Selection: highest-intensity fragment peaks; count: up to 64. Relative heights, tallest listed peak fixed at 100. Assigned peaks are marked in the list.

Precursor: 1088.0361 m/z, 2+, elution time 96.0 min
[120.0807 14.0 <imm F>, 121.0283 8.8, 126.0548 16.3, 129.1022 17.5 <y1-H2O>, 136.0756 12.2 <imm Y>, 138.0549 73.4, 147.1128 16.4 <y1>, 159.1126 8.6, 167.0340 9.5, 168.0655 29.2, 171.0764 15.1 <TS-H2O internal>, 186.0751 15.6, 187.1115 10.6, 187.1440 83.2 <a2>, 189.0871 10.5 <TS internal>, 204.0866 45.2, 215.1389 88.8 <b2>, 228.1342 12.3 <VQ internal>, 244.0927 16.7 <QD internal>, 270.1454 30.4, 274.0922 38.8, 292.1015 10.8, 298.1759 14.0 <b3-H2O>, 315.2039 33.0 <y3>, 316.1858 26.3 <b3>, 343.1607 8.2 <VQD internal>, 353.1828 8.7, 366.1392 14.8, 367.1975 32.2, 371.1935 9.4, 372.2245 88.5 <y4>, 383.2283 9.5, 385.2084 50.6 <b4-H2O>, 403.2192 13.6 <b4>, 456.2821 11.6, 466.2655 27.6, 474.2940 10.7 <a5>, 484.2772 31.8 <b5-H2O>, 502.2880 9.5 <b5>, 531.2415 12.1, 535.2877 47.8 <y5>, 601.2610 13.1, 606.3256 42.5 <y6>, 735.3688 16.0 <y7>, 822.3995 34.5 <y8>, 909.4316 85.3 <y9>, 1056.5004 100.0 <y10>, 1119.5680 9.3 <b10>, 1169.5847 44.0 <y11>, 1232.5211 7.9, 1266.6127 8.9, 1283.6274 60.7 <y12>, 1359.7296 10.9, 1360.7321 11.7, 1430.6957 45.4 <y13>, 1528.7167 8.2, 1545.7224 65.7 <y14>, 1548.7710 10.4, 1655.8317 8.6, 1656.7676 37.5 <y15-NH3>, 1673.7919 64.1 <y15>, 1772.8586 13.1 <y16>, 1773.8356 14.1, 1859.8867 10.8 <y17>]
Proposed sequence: TLTSVQDFNLFSSEAYGPAK (0.99)
Mods: none | Calculated monoisotopic mass: 2174.0532 Da | Precursor mass error: +2.1 ppm | Intensity explained: 71% | Bond coverage: 17 of 19 | Precursor neutral mass: 2174.058 Da

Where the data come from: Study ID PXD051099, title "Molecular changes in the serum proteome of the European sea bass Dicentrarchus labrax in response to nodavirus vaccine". Source organism: Dicentrarchus labrax. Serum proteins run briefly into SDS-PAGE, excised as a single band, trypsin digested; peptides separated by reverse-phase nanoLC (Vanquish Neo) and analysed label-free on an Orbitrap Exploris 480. Sample conditions: material: blood serum. Proteolysis was carried out with trypsin. Measured on Orbitrap Exploris 480.